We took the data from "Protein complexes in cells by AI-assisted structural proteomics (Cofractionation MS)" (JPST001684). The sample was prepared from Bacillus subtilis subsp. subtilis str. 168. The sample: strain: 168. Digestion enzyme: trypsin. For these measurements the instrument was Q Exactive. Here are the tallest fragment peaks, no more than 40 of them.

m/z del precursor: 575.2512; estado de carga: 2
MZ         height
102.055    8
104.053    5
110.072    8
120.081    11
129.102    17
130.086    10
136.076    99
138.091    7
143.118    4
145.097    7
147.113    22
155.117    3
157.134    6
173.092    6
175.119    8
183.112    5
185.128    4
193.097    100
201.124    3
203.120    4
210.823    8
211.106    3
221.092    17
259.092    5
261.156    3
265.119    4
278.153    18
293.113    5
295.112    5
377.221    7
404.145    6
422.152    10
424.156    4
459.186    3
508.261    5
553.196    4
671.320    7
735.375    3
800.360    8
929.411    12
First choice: GYEEYMVMK (0.99)
Modified residues: none | Molecular formula: C51H76N10O16S2 | Calculated mass: 1148.4882 Da | Protein: 7-cyano-7-deazaguanine synthase (queC, O31675)
Fragment matches:
102.055  imm E
104.053  imm M
129.102  y1-H2O+
130.086  y1-NH3+
136.076  imm Y
147.113  y1+
193.097  a2+
221.092  b2+
259.092  int EE
265.119  int YE-CO
278.153  y2+
293.113  int YE
295.112  int YM
377.221  y3+
404.145  int YEE-H2O
422.152  int YEE
424.156  int EYM
508.261  y4+
553.196  int EEYM
671.320  y5+
800.360  y6+
929.411  y7+